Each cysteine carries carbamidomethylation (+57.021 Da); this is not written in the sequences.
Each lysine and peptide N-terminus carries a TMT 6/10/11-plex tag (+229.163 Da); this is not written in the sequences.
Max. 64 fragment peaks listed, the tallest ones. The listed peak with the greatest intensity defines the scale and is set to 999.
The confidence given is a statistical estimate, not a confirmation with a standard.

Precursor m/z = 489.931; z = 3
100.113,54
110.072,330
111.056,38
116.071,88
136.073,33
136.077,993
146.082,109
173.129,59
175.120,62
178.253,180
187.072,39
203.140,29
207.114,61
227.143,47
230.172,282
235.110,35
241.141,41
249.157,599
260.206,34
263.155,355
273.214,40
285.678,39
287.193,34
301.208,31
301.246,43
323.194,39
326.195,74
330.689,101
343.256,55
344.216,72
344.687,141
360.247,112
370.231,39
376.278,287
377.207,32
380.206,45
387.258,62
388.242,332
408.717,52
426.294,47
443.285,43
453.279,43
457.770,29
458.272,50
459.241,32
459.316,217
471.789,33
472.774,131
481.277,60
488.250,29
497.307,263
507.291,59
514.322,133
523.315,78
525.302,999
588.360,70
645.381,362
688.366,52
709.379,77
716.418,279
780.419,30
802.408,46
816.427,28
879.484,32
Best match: GTHYAGEM(ox)K (confidence 99%)
Modifications: oxidation on M8; Calculated monoisotopic mass: 1466.7593 Da; Explained intensity: 68%; Bond coverage: 8 of 8; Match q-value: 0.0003; Source protein: Phosphoenolpyruvate carboxykinase (ATP) (pckA, B8FZX0); Species: Desulfitobacterium hafniense; Measured neutral mass: 1466.771 Da
Fragment assignments:
- 110.072: H immonium
- 136.077: Y immonium
- 187.072: GE internal
- 207.114: YA-CO internal
- 230.172: cleaved tag
- 235.110: YA internal
- 263.155: b3^2
- 287.193: b1
- 344.687: b4^2
- 360.247: a2
- 370.231: b2-H2O
- 376.278: y1
- 380.206: b5^2
- 388.242: b2
- 408.717: b6^2
- 459.316: y2-CH4SO
- 497.307: a3
- 507.291: b3-H2O
- 523.315: y2
- 525.302: b3
- 588.360: y3-CH4SO
- 645.381: y4-CH4SO
- 688.366: b4
- 709.379: y4
- 716.418: y5-CH4SO
- 780.419: y5
- 816.427: b6
- 879.484: y6-CH4SO

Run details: This one is from Desulfitobacterium hafniense DCB-2. Cell pellets sonicated, SDS-solubilised, FASP digestion with Lys-C/trypsin, TMT10plex labelling, pooled, OFF-Gel fractionation into 12 fractions; nano RP C18 LC on Orbitrap Fusion Lumos, top-speed DDA with HCD. Sample details: strain: DCB-2; material: cells; extract: OFF-Gel peptide fraction; fraction: 09. Digestion of the proteins employed trypsin. Spectra were recorded on Orbitrap Fusion Lumos using HCD fragmentation.